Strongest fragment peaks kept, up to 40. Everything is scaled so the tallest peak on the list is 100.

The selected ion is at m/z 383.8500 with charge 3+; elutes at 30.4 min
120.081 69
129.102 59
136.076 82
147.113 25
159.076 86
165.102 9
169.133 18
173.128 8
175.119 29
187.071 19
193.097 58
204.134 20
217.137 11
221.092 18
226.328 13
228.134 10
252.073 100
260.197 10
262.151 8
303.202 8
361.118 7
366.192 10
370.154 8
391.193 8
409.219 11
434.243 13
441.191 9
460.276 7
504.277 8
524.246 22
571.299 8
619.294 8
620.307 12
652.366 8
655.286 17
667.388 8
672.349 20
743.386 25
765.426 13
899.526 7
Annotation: 147.113 is y1 +K | 204.134 is y2 +G | 303.202 is y3 +V | 434.243 is y4 +M | 571.299 is y5 +H | 672.349 is y6 +T | 743.386 is y7 +A | 187.071 is b2 +DA | 129.102 is y1-H2O | 159.076 is a2 | 370.154 is internal THM | 441.191 is internal ATHM | 136.076 is immonium Y
Top hit: DAGYATHMVGK
Conf.: very strong
Calculated mass: 1148.5284 Da | Taxon: Rattus norvegicus | Measured neutral mass: 1148.528 Da | Residues whose order the peaks leave open: D1-A2, G3-Y4

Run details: Origin (species): Rattus norvegicus. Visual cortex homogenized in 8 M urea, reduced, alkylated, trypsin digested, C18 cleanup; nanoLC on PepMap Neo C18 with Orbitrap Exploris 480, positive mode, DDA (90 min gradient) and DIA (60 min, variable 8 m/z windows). Sample details: strain: Brown Norway; material: visual cortex. Digestion: trypsin. Measurements were performed with Orbitrap Exploris 480 as the instrument.